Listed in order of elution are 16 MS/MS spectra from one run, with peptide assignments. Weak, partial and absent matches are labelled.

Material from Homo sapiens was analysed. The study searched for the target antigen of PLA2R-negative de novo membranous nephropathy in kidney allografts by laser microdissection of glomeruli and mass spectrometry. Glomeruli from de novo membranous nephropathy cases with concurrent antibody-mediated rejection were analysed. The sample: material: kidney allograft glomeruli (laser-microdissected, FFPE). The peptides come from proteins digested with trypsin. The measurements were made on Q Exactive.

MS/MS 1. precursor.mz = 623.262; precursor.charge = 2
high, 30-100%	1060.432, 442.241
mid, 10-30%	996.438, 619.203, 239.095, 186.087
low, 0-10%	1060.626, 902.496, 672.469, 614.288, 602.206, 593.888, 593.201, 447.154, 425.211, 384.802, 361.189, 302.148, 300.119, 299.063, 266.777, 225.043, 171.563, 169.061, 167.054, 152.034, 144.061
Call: GQP[+15.9949]GEM[+15.9949]GDP[+15.9949]GPR (confidence 0.35)
Assignments: 442.24 = y4, 614.29 = y6, 1060.43 = y10, 186.09 = b2, 425.21 = y4-17, 996.44 = y10-64, 169.06 = b2-17, 300.12 = internal P[+15.9949]GE, 447.15 = internal P[+15.9949]GEM[+15.9949], 619.20 = internal P[+15.9949]GEM[+15.9949]GD

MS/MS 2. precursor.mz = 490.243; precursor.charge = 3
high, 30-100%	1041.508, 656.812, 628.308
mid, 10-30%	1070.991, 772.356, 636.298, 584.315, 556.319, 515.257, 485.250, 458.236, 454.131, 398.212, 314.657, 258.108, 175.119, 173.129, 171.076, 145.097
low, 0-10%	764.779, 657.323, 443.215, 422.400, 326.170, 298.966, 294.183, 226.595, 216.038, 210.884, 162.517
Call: RGVDGVP[+15.9949]GSP[+15.9949]GP[+15.9949]P[+15.9949]GR (confidence 0.75)
Assignments: 175.12 = y1, 458.24 = y4, 515.26 = y5, 628.31 = y6, 314.66 = y6(2+), 772.36 = y8, 443.22 = y9(2+), 1041.51 = y11, 656.81 = y14(2+), 485.25 = b5, 584.32 = b6, 556.32 = a6, 171.08 = internal P[+15.9949]G, 258.11 = internal P[+15.9949]GS

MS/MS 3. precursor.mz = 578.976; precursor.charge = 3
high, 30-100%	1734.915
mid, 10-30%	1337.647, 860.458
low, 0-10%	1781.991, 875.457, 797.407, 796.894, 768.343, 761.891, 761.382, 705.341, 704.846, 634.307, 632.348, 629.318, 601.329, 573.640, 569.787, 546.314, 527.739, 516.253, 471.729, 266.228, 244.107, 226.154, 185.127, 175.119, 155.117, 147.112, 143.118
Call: K[+14.0157]ALAAAGYDVEK[+14.0157]NNSR (confidence 0.90)
Assignments: 175.12 = y1, 632.35 = y5, 761.38 = y6, 860.46 = y7, 569.79 = y9(2+), 1337.65 = y12, 704.85 = y13(2+), 796.89 = y15(2+), 875.46 = b9, 155.12 = b3-18(2+), 226.15 = b5-18(2+), 1734.92 = precursor

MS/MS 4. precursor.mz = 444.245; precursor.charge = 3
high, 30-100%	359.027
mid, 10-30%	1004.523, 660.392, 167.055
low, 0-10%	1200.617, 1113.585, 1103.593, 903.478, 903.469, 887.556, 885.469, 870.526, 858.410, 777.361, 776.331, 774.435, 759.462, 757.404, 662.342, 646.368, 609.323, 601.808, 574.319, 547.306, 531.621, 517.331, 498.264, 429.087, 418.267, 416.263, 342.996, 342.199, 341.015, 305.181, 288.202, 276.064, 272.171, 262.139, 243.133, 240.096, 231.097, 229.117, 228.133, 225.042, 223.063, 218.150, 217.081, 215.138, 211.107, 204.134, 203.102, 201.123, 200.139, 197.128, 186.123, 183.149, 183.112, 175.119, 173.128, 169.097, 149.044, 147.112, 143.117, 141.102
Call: LNVTEQEK[+14.0157]IDK (confidence 0.85)
Assignments: 147.11 = y1, 262.14 = y2, 517.33 = y4, 646.37 = y5, 774.44 = y6, 903.48 = y7, 1004.52 = y8, 1103.59 = y9, 609.32 = y10(2+), 228.13 = b2, 757.40 = y6-17, 885.47 = y7-18, 1200.62 = y10-17, 211.11 = b2-17, 200.14 = a2

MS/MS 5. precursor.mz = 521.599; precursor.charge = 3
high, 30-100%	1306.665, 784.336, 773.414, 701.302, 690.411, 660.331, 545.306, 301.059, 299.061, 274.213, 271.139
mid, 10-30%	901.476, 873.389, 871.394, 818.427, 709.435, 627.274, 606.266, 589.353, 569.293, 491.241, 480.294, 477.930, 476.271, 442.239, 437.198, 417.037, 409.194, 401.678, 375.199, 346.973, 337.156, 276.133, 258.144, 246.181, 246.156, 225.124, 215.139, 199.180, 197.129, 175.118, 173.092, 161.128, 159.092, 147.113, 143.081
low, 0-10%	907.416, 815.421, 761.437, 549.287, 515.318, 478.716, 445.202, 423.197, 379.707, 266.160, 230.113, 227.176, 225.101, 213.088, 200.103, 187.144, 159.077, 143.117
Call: not identified

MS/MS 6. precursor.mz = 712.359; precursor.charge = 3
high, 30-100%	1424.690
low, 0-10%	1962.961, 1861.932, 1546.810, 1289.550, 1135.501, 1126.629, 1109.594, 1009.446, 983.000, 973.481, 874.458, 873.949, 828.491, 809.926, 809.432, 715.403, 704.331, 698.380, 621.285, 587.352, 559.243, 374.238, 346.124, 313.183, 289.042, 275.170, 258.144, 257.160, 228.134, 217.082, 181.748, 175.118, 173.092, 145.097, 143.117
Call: TATDEAYKDPSNLQGK[+42.0106]VQK (confidence 0.25) or TATDEAYK[+42.0106]DPSNLQGKVQK (confidence 0.15)
Assignments (first sequence): 275.17 = y2, 374.24 = y3, 1546.81 = y13, 809.43 = y14(2+), 873.95 = y15(2+), 1861.93 = y16, 1962.96 = y17, 173.09 = b2, 257.16 = y2-18, 258.14 = y2-17, 973.48 = y17-17(2+), 145.10 = a2, 346.12 = internal TDE, 143.12 = K(ac) immonium, 874.46 = y15(2+) M+1

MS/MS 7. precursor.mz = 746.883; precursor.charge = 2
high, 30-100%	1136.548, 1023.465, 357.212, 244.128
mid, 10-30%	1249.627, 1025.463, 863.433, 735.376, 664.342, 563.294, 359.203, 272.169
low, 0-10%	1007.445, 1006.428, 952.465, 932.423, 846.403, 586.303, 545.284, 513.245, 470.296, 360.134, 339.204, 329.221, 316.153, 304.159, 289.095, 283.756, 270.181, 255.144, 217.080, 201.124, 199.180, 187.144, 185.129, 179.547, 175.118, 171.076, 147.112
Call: SK[+27.9949]LIC[+57.0215]QATGFSPR (confidence 0.85)
Assignments: 175.12 = y1, 272.17 = y2, 359.20 = y3, 563.29 = y5, 664.34 = y6, 735.38 = y7, 863.43 = y8, 1023.47 = y9, 1136.55 = y10, 1249.63 = y11, 244.13 = b2, 357.21 = b3, 470.30 = b4, 255.14 = y2-17, 545.28 = y5-18, 846.40 = y8-17, 339.20 = b3-18, 329.22 = a3, 270.18 = internal K[+27.9949]L, 289.10 = internal C[+57.0215]Q, 360.13 = internal C[+57.0215]QA

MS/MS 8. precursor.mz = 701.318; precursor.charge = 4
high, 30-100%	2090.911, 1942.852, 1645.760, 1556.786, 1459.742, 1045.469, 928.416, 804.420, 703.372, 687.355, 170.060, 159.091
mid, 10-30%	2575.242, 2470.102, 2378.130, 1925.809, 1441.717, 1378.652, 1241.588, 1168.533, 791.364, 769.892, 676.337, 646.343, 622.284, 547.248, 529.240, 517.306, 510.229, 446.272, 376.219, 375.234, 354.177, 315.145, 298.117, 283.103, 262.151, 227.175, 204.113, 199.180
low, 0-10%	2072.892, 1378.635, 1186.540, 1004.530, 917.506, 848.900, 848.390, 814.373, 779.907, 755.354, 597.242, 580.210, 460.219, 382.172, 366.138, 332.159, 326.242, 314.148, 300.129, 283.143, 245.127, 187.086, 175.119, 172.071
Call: WQQGNVFSC[+57.0215]SVMHEALHN[+0.9840]HYTQK (confidence 0.98)
Assignments: 376.22 = y3, 676.34 = y5, 791.36 = y6, 928.42 = y7, 1241.59 = y10, 1378.65 = y11, 460.22 = y11(3+), 755.35 = y12(2+), 848.39 = y14(2+), 1942.85 = y16, 1045.47 = y17(2+), 315.15 = b2, 1925.81 = y16-17, 2072.89 = y17-17, 2470.10 = y21-18, 298.12 = b2-17, 597.24 = b5-17, 300.13 = internal QGN, 159.09 = W immonium

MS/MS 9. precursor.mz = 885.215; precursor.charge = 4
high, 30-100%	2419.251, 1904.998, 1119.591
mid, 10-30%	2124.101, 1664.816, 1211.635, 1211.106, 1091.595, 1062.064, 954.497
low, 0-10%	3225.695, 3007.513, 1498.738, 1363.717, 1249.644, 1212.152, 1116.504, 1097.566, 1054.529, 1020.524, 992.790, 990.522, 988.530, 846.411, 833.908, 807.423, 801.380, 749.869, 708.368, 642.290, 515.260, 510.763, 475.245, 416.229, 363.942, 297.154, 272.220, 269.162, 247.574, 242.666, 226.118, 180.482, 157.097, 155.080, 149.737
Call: SPQPARPGSAAVPGAAFAPIPR[+28.0313]SPLPAGPSSC[+57.0215]TSPR (confidence 0.30)
Assignments: 1116.50 = y11, 1905.00 = y18, 988.53 = y19(2+), 1062.06 = y20(2+), 1097.57 = y21(2+), 2419.25 = y24, 3225.70 = y33, 475.25 = b10(2+), 1020.52 = b11, 510.76 = b11(2+), 1119.59 = b12, 708.37 = b16(2+), 157.10 = a2, 1091.60 = a12, 155.08 = internal PG, 226.12 = internal PQ, 297.15 = internal QPA, 515.26 = internal PGAAFA

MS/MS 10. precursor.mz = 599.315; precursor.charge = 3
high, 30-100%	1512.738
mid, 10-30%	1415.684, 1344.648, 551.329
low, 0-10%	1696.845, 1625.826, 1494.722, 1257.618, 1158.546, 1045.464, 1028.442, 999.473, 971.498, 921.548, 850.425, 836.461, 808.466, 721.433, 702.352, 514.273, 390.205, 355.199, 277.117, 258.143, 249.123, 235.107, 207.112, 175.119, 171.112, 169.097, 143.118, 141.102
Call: VAIPASVLPGPEEPGGQR plus a sodium ion in place of a proton (+21.982 Da), site not determined (confidence 0.90)
Assignments: 175.12 = y1, 514.27 = y5, 1045.46 = y10, 1158.55 = y11, 1257.62 = y12, 1344.65 = y13, 1415.68 = y14, 1512.74 = y15, 1625.83 = y16, 1696.85 = y17, 171.11 = b2, 249.12 = y5-17(2+), 1028.44 = y10-17, 1494.72 = y15-18, 143.12 = a2, 141.10 = internal PA-28, 169.10 = internal PA, 258.14 = internal ASV, 355.20 = internal PASV

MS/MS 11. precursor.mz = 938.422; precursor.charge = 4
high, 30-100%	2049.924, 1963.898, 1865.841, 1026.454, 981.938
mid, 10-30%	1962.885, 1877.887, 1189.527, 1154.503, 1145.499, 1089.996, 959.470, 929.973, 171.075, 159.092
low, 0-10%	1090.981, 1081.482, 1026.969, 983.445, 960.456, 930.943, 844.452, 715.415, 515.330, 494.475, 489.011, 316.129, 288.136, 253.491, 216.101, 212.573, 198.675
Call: WEDTVEKDQELAQESPPGMAGVENEDEAELNLR, carrying a sodium ion in place of a proton (+21.982 Da) at an undetermined site (confidence 0.40)
Assignments: 515.33 = y4, 715.42 = y6, 844.45 = y7, 959.47 = y8, 1865.84 = y17, 1962.89 = y18, 981.94 = y18(2+), 2049.92 = y19, 1090.00 = y20(2+), 1189.53 = y22(2+), 316.13 = b2, 1081.48 = y20-17(2+), 1145.50 = y21-17(2+), 983.45 = b17-17(2+), 288.14 = a2, 159.09 = W immonium

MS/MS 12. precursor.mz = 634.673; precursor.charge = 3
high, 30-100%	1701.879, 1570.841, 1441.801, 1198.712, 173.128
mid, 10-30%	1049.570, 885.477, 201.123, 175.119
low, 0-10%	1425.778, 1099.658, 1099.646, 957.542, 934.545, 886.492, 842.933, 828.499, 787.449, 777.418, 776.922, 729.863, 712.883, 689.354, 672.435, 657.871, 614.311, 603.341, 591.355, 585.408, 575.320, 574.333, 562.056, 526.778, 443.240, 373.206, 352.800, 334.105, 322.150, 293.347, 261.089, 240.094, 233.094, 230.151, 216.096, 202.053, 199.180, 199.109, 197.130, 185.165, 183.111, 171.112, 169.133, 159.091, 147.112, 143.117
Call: SLMEQDVK[+14.0157]ENEALLLR (confidence 0.85)
Assignments: 175.12 = y1, 585.41 = y5, 828.50 = y7, 957.54 = y8, 1099.65 = y9, 1198.71 = y10, 1441.80 = y12, 1570.84 = y13, 1701.88 = y14, 201.12 = b2, 776.92 = y13-18(2+), 777.42 = y13-17(2+), 842.93 = y14-17(2+), 183.11 = b2-18, 173.13 = a2, 233.09 = internal ME-28, 261.09 = internal ME

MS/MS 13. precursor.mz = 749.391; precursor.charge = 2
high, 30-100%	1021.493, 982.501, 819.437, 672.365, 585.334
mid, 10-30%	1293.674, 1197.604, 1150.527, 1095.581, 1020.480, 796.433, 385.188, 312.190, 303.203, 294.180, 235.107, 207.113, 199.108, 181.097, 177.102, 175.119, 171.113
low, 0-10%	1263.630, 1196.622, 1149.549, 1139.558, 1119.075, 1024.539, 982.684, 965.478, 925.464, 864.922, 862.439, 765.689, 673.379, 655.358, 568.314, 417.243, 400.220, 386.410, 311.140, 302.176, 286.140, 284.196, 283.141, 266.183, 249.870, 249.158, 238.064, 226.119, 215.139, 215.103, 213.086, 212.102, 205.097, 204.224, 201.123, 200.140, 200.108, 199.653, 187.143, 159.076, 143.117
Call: GFPTIYFSPANK[+27.9949]K (confidence 0.70) or GFPTIYFSPANKK[+27.9949] (confidence 0.20)
Assignments (first sequence): 303.20 = y2, 417.24 = y3, 585.33 = y5, 672.37 = y6, 819.44 = y7, 982.50 = y8, 1095.58 = y9, 1196.62 = y10, 1293.67 = y11, 205.10 = b2, 400.22 = y3-17, 568.31 = y5-17, 965.48 = y8-17, 385.19 = b4-18, 177.10 = a2, 171.11 = internal PT-28, 181.10 = internal PT-18, 187.14 = internal TI-28, 199.11 = internal PT, 207.11 = internal FS-28, 215.14 = internal TI, 235.11 = internal FS, 283.14 = internal PAN, 294.18 = internal PTI-18, 311.14 = internal YF, 312.19 = internal PTI

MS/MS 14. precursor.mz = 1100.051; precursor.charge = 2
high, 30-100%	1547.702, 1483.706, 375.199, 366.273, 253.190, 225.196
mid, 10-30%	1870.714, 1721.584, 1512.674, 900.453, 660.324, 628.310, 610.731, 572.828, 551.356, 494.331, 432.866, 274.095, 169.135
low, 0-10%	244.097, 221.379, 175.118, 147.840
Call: [+26.0157]-ILLQGTPVAQM[+15.9949]TEDAVDAER (confidence 0.35)
Assignments: 175.12 = y1, 375.20 = y3, 660.32 = y6, 1547.70 = y14, 253.19 = b2, 366.27 = b3, 494.33 = b4, 551.36 = b5, 1483.71 = y14-64, 225.20 = a2

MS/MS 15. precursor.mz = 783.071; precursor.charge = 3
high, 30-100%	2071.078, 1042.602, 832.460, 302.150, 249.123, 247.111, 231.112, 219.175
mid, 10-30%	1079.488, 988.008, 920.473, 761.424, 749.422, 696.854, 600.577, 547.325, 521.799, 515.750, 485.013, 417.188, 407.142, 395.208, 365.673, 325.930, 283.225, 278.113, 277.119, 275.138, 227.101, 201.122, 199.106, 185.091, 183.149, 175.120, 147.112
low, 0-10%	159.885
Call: EFPGFLENQKDPLAVDK[+27.9949]IMK (confidence 0.35)
Assignments: 147.11 = y1, 547.33 = y4, 761.42 = y6, 832.46 = y7, 1042.60 = y9, 521.80 = y9(2+), 2071.08 = y18, 277.12 = b2, 249.12 = a2, 302.15 = internal FPG

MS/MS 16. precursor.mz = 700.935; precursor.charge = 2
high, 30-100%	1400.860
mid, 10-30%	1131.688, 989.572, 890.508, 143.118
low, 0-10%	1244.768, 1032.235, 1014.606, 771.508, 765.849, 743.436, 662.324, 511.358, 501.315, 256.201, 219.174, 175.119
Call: GVLK[+14.0157]VFLENVIR (confidence 0.90)
Assignments: 175.12 = y1, 501.32 = y4, 743.44 = y6, 890.51 = y7, 989.57 = y8, 1131.69 = y9, 1244.77 = y10, 511.36 = b5, 771.51 = b7, 1014.61 = b9, 1400.86 = precursor